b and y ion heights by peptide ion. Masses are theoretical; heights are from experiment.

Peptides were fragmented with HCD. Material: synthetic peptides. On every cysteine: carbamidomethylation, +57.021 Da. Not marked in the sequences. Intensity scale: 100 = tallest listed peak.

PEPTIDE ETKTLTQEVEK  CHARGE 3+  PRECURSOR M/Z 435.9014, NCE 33
(147.113,100) "y1"
(231.098,2) "b2"
(276.155,85) "y2"
(316.666,3) "y5^2"
(367.190,5) "y6^2"
(375.224,80) "y3"
(460.240,8) "b4"
(504.266,98) "y4"
(538.303,23) "y9^2"
(573.324,8) "b5"
(588.827,3) "y10^2"
(632.325,55) "y5"
(674.372,2) "b6"
(733.373,30) "y6"
(802.430,3) "b7"
(846.457,3) "y7"
(947.504,10) "y8"

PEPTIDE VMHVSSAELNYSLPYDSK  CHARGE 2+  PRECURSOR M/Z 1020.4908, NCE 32
(147.113,5) "y1"
(234.145,17) "y2"
(349.172,16) "y3"
(368.175,93) "b3"
(467.243,20) "b4"
(512.235,8) "y4"
(554.276,5) "b5"
(609.288,100) "y5"
(641.308,3) "b6"
(722.372,11) "y6"
(809.404,12) "y7"
(841.387,13) "b8"
(905.436,7) "y16^2"
(954.471,6) "b9"
(972.467,8) "y8"
(1068.514,10) "b10"
(1086.510,6) "y9"
(1199.594,5) "y10"
(1231.578,4) "b11"
(1318.610,5) "b12"
(1328.637,4) "y11"
(1399.674,5) "y12"
(1431.694,3) "b13"
(1573.738,16) "y14"
(1672.807,6) "y15"

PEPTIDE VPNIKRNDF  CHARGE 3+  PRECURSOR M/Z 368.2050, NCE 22
(453.743,6) "y7^2"
(502.270,100) "y8^2"
(679.352,2) "y5"
(792.436,2) "y6"

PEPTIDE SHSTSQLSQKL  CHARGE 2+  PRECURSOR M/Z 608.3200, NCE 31
(225.098,100) "b2"
(260.197,28) "y2"
(312.130,19) "b3"
(475.287,10) "y4"
(500.210,5) "b5"
(564.804,11) "y10^2"
(628.269,16) "b6"
(741.353,19) "b7"
(803.462,6) "y7"
(828.385,10) "b8"
(904.510,14) "y8"
(956.443,14) "b9"
(991.542,65) "y9"

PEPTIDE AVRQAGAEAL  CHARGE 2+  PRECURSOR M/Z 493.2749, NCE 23
(132.102,28) "y1"
(171.113,3) "b2"
(203.139,48) "y2"
(327.214,2) "b3"
(327.688,6) "b7^2"
(332.182,5) "y3"
(392.209,68) "b8^2"
(403.219,2) "y4"
(427.728,68) "b9^2"
(455.272,3) "b4"
(460.240,2) "y5"
(526.310,11) "b5"
(583.331,9) "b6"
(654.368,30) "b7"
(783.411,100) "b8"
(815.437,8) "y8"
(854.448,56) "b9"